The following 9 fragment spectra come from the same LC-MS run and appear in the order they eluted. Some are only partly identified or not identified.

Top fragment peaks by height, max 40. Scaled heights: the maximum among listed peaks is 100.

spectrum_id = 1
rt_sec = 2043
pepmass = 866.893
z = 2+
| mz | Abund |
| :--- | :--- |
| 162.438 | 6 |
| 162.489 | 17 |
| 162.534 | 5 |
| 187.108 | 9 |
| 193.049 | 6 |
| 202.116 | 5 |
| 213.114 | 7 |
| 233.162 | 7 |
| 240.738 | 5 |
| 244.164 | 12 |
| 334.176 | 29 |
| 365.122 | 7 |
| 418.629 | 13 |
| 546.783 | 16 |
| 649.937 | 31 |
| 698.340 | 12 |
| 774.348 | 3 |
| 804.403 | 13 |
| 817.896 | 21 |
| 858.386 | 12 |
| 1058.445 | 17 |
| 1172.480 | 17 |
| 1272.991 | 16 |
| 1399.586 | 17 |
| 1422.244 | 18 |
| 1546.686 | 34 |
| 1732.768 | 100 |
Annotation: 244.164 y2 +PK, 1058.445 y9, 1172.480 y10 +N, 1399.586 y12 +LN, 1546.686 y13 +F, 187.108 b2 +SV, 334.176 b3 +F, 817.896 prec-H3PO4++, 858.386 prec-NH3++, 1732.768 prec
Best hit: SVFLNNTESSDKS[+79.9663]PK
Match confidence: 0.65
Could also be: SVFLNNTESS[+79.9663]DKSPK - 0.10; SVFLNNTES[+79.9663]SDKSPK - 0.10

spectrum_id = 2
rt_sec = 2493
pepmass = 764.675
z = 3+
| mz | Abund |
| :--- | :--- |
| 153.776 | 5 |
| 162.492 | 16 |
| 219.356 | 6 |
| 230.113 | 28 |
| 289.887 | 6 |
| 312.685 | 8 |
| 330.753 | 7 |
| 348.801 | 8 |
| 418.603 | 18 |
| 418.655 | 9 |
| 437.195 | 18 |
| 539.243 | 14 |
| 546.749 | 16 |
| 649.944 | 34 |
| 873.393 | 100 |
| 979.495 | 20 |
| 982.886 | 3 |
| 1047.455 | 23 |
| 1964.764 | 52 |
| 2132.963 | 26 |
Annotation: 873.393 y7, 437.195 y7++, 1047.455 y9 +SS, 539.243 b8++, 979.495 b8-H3PO4
Best hit: KRYS[+79.9663]YLADPASSPQSPC[+57.0215]ER
Match confidence: 0.55

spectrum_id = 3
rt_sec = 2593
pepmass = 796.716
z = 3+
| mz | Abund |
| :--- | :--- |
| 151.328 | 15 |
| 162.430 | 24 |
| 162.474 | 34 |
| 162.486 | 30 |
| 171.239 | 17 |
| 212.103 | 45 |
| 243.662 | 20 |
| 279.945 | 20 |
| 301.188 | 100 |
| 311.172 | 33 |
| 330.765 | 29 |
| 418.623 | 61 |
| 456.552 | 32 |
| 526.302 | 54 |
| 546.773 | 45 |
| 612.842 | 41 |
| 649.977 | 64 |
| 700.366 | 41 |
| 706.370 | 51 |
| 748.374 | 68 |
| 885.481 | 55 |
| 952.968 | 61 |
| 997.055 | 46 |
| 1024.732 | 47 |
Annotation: 301.188 y3 +PGK, 526.302 y6 +PGA, 885.481 y9 +PVY, 612.842 y13++, 212.103 PGG internal, 311.172 PNV internal
Best hit: SSPNVANQAQS[+79.9663]PGGKPVYPGAPGK
Match confidence: 0.35
Could also be: SS[+79.9663]PNVANQAQSPGGKPVYPGAPGK - 0.15; S[+79.9663]SPNVANQAQSPGGKPVYPGAPGK - 0.10

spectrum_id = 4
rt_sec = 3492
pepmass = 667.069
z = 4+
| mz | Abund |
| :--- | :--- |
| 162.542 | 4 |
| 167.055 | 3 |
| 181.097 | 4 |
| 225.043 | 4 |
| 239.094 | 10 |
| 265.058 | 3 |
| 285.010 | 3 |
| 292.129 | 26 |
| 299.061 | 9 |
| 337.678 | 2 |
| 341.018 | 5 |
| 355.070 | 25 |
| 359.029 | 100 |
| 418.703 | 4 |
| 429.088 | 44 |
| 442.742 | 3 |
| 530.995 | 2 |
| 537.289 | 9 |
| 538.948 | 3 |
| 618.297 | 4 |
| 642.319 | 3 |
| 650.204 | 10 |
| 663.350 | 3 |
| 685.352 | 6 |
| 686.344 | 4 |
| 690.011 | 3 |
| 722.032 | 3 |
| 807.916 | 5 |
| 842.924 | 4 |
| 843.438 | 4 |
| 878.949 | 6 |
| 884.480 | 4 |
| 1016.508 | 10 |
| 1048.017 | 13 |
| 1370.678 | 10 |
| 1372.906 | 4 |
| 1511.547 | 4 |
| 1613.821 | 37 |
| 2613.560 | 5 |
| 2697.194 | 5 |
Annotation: 537.289 y5, 337.678 y6++ +H, 884.480 y8 +PL, 442.742 y8++, 685.352 y12++, 1613.821 y14 +PF, 842.924 y15++ +A, 292.129 b2 +YQ
Best hit: YQLPS[+79.9663]PGSAAPFPHNHPLHPGAHR
Match confidence: 0.75
Could also be: YQLPSPGS[+79.9663]AAPFPHNHPLHPGAHR - 0.15

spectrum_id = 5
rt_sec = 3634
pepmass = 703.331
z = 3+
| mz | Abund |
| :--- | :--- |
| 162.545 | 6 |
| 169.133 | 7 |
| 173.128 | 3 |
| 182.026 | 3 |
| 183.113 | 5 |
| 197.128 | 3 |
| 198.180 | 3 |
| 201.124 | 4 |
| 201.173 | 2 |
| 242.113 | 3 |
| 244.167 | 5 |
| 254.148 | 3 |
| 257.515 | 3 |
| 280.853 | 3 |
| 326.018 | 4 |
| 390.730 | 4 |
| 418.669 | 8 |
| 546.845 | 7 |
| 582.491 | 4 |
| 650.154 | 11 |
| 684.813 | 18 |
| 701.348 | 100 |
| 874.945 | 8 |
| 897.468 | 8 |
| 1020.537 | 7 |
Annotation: 701.348 y7, 897.468 y9 +PV, 201.124 b2 +VT, 183.113 b2-H2O, 254.148 b3-H2O, 173.128 a2, 244.167 a3, 169.133 PV-CO internal, 197.128 PV internal
Best hit: VTASPVTSGETT[+79.9663]PVPGDGVEK
Match confidence: 0.20
Could also be: VTAS[+79.9663]PVTSGETTPVPGDGVEK - 0.20; VTASPVTSGET[+79.9663]TPVPGDGVEK - 0.05; VTASPVTS[+79.9663]GETTPVPGDGVEK - 0.05

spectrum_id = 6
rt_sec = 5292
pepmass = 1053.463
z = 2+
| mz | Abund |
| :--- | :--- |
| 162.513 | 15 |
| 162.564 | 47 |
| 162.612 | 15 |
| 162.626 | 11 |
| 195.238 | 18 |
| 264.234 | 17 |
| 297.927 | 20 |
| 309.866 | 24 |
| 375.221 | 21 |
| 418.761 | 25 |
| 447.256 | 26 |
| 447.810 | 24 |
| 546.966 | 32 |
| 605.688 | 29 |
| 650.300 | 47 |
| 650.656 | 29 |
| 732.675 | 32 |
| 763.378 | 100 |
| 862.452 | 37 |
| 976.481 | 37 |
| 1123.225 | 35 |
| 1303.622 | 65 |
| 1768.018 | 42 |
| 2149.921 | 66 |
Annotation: 447.256 y4, 763.378 y8, 862.452 y9 +V, 976.481 y10 +N, 1303.622 y13 +PTE
Best hit: TSLNGYS[+79.9663]PTENVGAGMTQAK
Match confidence: 0.70
Could also be: TS[+79.9663]LNGYSPTENVGAGMTQAK - 0.10; T[+79.9663]SLNGYSPTENVGAGMTQAK - 0.10

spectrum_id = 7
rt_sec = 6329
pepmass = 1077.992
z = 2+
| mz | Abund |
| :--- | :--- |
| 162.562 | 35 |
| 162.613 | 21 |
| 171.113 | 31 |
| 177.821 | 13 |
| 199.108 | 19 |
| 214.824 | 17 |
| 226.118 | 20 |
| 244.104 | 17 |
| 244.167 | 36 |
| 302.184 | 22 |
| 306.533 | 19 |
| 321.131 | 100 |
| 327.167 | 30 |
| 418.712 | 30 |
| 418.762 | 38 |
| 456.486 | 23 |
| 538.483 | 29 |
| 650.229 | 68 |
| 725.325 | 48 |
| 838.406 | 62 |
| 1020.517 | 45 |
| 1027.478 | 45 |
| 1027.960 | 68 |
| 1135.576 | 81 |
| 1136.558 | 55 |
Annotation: 244.167 y2 +PK, 725.325 y6, 838.406 y7 +L, 1135.576 y10 +PTV, 1027.478 y19++, 199.108 b2 +TP, 1020.517 y9-H2O, 171.113 a2, 327.167 PQT internal
Best hit: TPPQTGS[+79.9663]PSSPTVLSC[+57.0215]FSPK
Match confidence: 0.45
Could also be: TPPQTGSPSS[+79.9663]PTVLSC[+57.0215]FSPK - 0.30; TPPQT[+79.9663]GSPSSPTVLSC[+57.0215]FSPK - 0.05; TPPQTGSPS[+79.9663]SPTVLSC[+57.0215]FSPK - 0.05

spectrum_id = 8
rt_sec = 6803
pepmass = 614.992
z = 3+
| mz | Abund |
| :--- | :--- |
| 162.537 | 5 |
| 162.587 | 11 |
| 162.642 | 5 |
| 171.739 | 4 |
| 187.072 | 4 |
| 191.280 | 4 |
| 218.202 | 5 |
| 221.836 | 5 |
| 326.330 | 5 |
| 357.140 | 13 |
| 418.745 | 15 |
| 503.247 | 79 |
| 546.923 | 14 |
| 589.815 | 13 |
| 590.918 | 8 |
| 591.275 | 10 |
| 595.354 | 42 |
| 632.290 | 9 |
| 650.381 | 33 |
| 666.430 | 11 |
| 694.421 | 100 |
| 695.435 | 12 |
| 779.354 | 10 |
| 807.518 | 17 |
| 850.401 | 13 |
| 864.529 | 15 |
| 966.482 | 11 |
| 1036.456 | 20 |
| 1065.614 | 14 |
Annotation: 503.247 y5, 632.290 y6 +E, 779.354 y7 +F, 850.401 y8 +A, 1036.456 y10 +GE, 595.354 b5, 694.421 b6 +V, 807.518 b7 +L, 864.529 b8 +G, 666.430 a6, 187.072 GE internal, 357.140 PGSD internal
Best hit: DRPLLVLGEAFEPGSDK
Match confidence: 0.99

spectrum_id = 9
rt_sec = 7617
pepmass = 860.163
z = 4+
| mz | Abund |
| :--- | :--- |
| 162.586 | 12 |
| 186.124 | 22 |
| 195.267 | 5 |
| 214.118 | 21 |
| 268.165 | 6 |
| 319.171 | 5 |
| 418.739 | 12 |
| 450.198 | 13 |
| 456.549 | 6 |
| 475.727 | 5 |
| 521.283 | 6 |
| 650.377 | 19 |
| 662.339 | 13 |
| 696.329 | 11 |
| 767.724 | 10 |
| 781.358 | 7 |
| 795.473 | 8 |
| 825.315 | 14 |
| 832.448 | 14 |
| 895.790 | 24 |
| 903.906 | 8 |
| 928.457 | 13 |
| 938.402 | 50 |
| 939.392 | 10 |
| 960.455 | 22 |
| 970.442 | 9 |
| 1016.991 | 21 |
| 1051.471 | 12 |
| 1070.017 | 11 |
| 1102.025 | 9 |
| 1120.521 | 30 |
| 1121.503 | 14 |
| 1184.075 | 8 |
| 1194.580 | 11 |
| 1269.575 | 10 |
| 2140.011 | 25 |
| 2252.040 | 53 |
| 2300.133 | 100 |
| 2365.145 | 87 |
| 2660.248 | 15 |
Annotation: 319.171 y3 +GSR, 662.339 y6 +TLE, 832.448 y8 +GL, 903.906 y18++, 960.455 y19++ +I, 1016.991 y20++ +I, 1102.025 y22++ +GI, 2300.133 y23 +P, 825.315 b7, 938.402 b8 +L, 1051.471 b9 +L, 1120.521 b10-H2O, 1121.503 b10-NH3, 268.165 PGI internal
Best hit: RGS[+79.9663]IDTDLLSPGIIINSTHC[+57.0215]SGSGSGLTLEGSR
Match confidence: 0.65
Could also be: RGSIDT[+79.9663]DLLSPGIIINSTHC[+57.0215]SGSGSGLTLEGSR - 0.25

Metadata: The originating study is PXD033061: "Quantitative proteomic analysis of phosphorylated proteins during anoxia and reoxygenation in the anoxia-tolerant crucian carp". Species: Carassius carassius. Sample conditions: material: brain; extract: phosphopeptides (TiO2 enrichment). Digestion of the proteins employed trypsin. The peptides were measured on Q Exactive.